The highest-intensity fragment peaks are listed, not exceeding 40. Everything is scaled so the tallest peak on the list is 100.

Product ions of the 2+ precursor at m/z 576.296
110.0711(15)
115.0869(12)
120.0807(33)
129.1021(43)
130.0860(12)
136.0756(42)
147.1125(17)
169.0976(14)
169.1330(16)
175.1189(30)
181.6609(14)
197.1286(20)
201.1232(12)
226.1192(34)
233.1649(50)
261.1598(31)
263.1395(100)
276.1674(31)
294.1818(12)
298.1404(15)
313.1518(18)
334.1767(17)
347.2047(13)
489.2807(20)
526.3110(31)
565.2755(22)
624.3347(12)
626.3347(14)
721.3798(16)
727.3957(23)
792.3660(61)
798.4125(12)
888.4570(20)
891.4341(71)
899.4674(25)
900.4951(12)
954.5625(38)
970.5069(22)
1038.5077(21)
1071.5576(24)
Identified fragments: y1 +R 175.1189; y2 +T 276.1674; y6 792.3660; y7 +V 891.4341; y8 +F 1038.5077; b2 +IF 261.1598; a2 233.1649; FVS internal 334.1767; imm F 120.0807
Top hit: IFVSQWDTR [99%]
Calculated mass: 1150.5771 Da; Explained intensity: 33%; Bond coverage: 5 of 8; From protein: DUF4185 domain-containing protein (Rv3707c, I6Y4C4); Protein positions: 305-313; Species: Mycobacterium tuberculosis; Precursor neutral mass: 1150.577 Da; Order not fixed by the main ion series: S4-D7

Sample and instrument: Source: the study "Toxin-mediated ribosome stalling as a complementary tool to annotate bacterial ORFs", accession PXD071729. Sample source (organism): Mycobacterium tuberculosis H37Rv. The proteins had been digested by trypsin. Tandem mass spectra were obtained on Orbitrap Eclipse.